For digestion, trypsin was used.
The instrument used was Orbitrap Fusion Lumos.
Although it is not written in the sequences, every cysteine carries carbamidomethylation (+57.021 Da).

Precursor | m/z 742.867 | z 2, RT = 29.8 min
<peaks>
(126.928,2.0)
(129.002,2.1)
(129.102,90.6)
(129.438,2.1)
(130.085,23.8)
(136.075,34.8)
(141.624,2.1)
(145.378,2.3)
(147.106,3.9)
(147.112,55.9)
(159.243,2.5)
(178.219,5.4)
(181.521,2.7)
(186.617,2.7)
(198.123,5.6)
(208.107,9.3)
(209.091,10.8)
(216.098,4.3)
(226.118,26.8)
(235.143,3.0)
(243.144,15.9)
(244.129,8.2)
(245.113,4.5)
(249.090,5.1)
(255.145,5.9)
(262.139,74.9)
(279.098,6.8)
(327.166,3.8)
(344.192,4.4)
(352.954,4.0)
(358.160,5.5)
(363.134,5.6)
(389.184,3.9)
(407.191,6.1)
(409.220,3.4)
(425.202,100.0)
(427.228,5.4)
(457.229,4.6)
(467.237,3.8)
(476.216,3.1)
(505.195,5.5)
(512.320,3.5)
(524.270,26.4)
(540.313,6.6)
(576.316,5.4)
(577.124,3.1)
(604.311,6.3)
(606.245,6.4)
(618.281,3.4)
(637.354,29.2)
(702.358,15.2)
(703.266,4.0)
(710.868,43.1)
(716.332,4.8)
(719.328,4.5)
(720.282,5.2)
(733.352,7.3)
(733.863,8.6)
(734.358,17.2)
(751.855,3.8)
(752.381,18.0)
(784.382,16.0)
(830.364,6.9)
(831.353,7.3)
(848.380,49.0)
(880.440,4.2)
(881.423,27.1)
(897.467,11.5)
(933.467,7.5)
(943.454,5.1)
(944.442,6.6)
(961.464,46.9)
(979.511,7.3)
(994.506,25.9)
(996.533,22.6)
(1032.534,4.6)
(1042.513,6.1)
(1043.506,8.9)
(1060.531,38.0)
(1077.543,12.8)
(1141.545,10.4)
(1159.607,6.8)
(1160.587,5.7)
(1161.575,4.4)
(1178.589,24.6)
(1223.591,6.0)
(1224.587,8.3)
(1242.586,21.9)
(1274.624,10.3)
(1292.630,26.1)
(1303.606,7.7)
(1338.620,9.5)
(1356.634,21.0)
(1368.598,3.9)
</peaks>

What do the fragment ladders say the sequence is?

A neutral mass of 1483.719 Da follows from the precursor at m/z 742.867 with charge 2+.

Stepping through the y ions from the C-terminus, beginning from water plus a proton (19.018):
y1 147.112: +128.094 = K
y2 262.139: +115.027 = D
y3 425.202: +163.063 = Y
y4 524.270: +99.068 = V
y5 637.354: +113.084 = L/I
y6 752.381: +115.027 = D
y7 881.423: +129.042 = E
y8 994.506: +113.083 = L/I
y9 1141.545: +147.039 = M(+15.99)
y10 1242.586: +101.041 = T
y11 1356.634: +114.048 = N
Gap between the last y ion and the whole peptide (MH+): 128.09 = K

Start at 1.007 (a proton) and follow the b series from the N-terminus:
b2 243.144: +242.137 = tentatively E + L/I, or K + N, order unknown
b3 344.192: +101.048 = T
b5 604.311: +260.119 = tentatively L/I + M(+15.99), or P + Y, order unknown
b6 733.352: +129.041 = E
b7 848.380: +115.028 = D
b8 961.464: +113.084 = L/I
b9 1060.531: +99.067 = V
b10 1223.591: +163.060 = Y
b11 1338.620: +115.029 = D
The last b ion falls 128.10 short of MH+ minus water, which corresponds to K

The spectrum is assigned to KNTM[+15.9949]IEDIVYDK, calculated mass 1483.723 Da. Telling L from I takes more than these masses.

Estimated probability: 99%
Annotated peaks: 129.102 = y1-H2O+ | 130.085 = y1-NH3+ | 136.075 = imm. Y | 147.112 = y1+ | 216.098 = internal NT | 226.118 = b2-NH3+ | 243.144 = b2+ | 244.129 = y2-H2O+ | 245.113 = y2-NH3+ | 249.090 = internal TM[+15.9949] | 262.139 = y2+ | 279.098 = internal YD | 327.166 = b3-NH3+ | 344.192 = b3+ | 358.160 = internal IED | 363.134 = internal NTM[+15.9949] | 407.191 = y3-H2O+ | 425.202 = y3+ | 427.228 = b4-CH4SO+ | 457.229 = internal EDIV | 476.216 = internal NTM[+15.9949]I | 505.195 = internal M[+15.9949]IED | 524.270 = y4+ | 540.313 = b5-CH4SO+ | 576.316 = a5+ | 604.311 = b5+ | 637.354 = y5+ | 710.868 = prec-CH4SO++ | 716.332 = b6-NH3+ | 733.352 = b6+ | 733.863 = prec-H2O++ | 734.358 = prec-NH3++ | 752.381 = y6+ | 784.382 = b7-CH4SO+ | 830.364 = b7-H2O+ | 831.353 = b7-NH3+ | 848.380 = b7+ | 881.423 = y7+ | 897.467 = b8-CH4SO+ | 933.467 = a8+ | 943.454 = b8-H2O+ | 944.442 = b8-NH3+ | 961.464 = b8+ | 994.506 = y8+ | 996.533 = b9-CH4SO+ | 1032.534 = a9+ | 1042.513 = b9-H2O+ | 1043.506 = b9-NH3+ | 1060.531 = b9+ | 1077.543 = y9-CH4SO+ | 1141.545 = y9+ | 1178.589 = y10-CH4SO+ | 1223.591 = b10+ | 1224.587 = y10-H2O+ | 1242.586 = y10+ | 1274.624 = b11-CH4SO+ | 1292.630 = y11-CH4SO+ | 1338.620 = b11+ | 1356.634 = y11+